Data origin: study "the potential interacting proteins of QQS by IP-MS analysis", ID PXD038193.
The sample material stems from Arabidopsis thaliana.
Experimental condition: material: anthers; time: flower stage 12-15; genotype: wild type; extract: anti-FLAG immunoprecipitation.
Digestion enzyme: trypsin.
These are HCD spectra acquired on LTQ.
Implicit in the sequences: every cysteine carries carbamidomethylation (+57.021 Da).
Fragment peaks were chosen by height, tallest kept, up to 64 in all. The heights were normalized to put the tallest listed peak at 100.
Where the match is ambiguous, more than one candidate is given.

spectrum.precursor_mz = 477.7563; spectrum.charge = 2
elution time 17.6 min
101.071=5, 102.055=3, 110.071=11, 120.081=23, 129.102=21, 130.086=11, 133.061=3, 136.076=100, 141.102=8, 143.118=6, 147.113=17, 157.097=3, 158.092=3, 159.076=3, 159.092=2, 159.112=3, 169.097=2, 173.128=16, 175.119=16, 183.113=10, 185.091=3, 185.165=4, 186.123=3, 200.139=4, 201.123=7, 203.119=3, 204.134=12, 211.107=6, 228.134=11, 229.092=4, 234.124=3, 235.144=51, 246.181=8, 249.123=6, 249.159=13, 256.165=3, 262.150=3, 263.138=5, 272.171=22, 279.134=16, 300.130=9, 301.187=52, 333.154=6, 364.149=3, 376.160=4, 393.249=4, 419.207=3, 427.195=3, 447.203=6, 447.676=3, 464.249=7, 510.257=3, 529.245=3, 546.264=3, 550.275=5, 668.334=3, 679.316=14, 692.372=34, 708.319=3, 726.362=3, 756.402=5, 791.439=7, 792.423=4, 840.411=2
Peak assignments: immonium Q = 101.07; immonium F = 120.08; y1-H2O = 129.10; y1-NH3 = 130.09; immonium Y = 136.08; y1 = 147.11; internal VG = 157.10; a2 = 235.14; y2 = 246.18; b2 = 263.14; internal GNQ = 300.13; y3 = 393.25; y6 = 692.37; y7 = 791.44
Ranked matches:
#1 YVGNQFVK | secure
Chemical formula: C45H67N11O12
Precursor mass error: +1.0 ppm
Share of listed intensity explained: 47%
Backbone bonds with an ion: 5 of 7
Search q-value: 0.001